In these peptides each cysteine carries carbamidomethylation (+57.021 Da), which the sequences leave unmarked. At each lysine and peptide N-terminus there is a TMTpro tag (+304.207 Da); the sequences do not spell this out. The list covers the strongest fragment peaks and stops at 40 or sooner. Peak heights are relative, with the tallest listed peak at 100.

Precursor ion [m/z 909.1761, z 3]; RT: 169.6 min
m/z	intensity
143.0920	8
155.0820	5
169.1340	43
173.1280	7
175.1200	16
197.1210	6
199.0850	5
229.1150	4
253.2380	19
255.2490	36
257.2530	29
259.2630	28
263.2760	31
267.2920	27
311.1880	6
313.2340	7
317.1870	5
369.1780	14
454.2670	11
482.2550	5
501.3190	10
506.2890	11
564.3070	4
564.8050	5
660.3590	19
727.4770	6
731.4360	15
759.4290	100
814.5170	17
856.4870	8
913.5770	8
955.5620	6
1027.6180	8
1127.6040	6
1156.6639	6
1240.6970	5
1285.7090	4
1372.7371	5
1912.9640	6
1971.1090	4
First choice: GGSPGVPVN(deam)GLISEENVSLLAAALR
Assignment confidence: 95%
Modified residues: deamidation on N9
Chemical formula: C113[13C]7H202N30[15N]2O39
Monoisotopic mass: 2724.4982 Da
Precursor error: +3.0 ppm
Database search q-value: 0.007
From protein: Monofunctional C1-tetrahydrofolate synthase, mitochondrial (Mthfd1l, G3GU10)
Position in protein: 299-323
Taxon: Cricetulus griseus
Observed mass: 2724.506 Da
Residues the ladder does not order: G1-S3, P4-G5, N9-G10, A21-L24
Marked peaks:
143.0920	8	unassigned
155.0820	5	int PG
169.1340	43	unassigned
173.1280	7	unassigned
175.1200	16	y1+
197.1210	6	unassigned
199.0850	5	unassigned
229.1150	4	unassigned
253.2380	19	unassigned
255.2490	36	unassigned
257.2530	29	unassigned
259.2630	28	unassigned
263.2760	31	unassigned
267.2920	27	unassigned
311.1880	6	unassigned
313.2340	7	unassigned
317.1870	5	unassigned
369.1780	14	int PVN(deam)G
454.2670	11	unassigned
482.2550	5	unassigned
501.3190	10	y5+
506.2890	11	b3+
564.3070	4	unassigned
564.8050	5	unassigned
660.3590	19	b5+
727.4770	6	y7+
731.4360	15	a6+
759.4290	100	b6+
814.5170	17	y8+
856.4870	8	b7+
913.5770	8	y9+
955.5620	6	b8+
1027.6180	8	y10+
1127.6040	6	b10+
1156.6639	6	y11+
1240.6970	5	b11+
1285.7090	4	y12+
1372.7371	5	y13+
1912.9640	6	unassigned
1971.1090	4	unassigned

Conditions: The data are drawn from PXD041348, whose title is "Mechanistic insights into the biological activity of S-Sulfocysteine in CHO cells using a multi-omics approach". Source species: Cricetulus griseus. Proteolytic enzyme: trypsin. Instrument: timsTOF Pro.